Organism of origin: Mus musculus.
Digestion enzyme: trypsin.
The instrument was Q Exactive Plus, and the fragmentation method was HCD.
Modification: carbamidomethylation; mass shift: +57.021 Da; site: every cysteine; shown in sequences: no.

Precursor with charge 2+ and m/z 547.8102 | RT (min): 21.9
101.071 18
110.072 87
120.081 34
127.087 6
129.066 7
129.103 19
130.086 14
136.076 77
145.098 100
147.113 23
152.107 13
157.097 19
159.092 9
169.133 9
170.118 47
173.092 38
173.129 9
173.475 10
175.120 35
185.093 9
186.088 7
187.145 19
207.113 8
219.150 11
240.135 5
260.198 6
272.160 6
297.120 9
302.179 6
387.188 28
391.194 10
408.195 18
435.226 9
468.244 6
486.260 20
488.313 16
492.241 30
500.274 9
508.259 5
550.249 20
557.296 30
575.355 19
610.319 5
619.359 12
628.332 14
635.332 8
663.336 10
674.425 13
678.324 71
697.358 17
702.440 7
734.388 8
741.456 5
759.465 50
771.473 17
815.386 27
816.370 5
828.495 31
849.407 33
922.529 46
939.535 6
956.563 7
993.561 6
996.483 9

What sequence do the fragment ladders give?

Precursor (2+) at m/z 547.8102: neutral mass 1093.606 Da.

From the C-terminus, the y series, with water plus one proton (19.018) as its origin:
y1 147.113: +128.095 = K
y2 260.198: +113.085 = L/I
y4 488.313: +228.115 = possibly D + L/I, or E + V
y 702.440: +214.127 = possibly L/I + T
y 759.465: +57.025 = G
y 922.529: +163.064 = Y
y 993.561: +71.032 = A
From the last y ion up to MH+: 101.05 = T

Reading, N- to C-terminus: TAYG[gap 214.127][gap 228.115]LK (unresolved stretches are given as masses). I and L are not distinguished.

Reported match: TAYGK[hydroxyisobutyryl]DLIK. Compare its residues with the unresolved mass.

- K[hydroxyisobutyryl]: calculated 214.132, observed 214.127
- DL: calculated 228.111, observed 228.115
The peptide's calculated mass is 1093.602 Da.

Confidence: strong
Marked peaks:
| m/z | ion |
|---|---|
| 147.113 | y1+ +K |
| 260.198 | y2+ +I |
| 488.313 | y4+ +DL |
| 702.440 | y5+ +K[hydroxyisobutyryl] |
| 759.465 | y6+ +G |
| 922.529 | y7+ +Y |
| 993.561 | y8+ +A |
| 173.092 | b2+ +TA |
| 129.103 | y1-H2O+ |
| 130.086 | y1-NH3+ |
| 741.456 | y6-H2O+ |
| 145.098 | a2+ |
| 387.188 | internal GK[hydroxyisobutyryl]D |
| 435.226 | internal YGK[hydroxyisobutyryl] |
| 500.274 | internal GK[hydroxyisobutyryl]DL |
| 550.249 | internal YGK[hydroxyisobutyryl]D |
| 136.076 | immonium Y |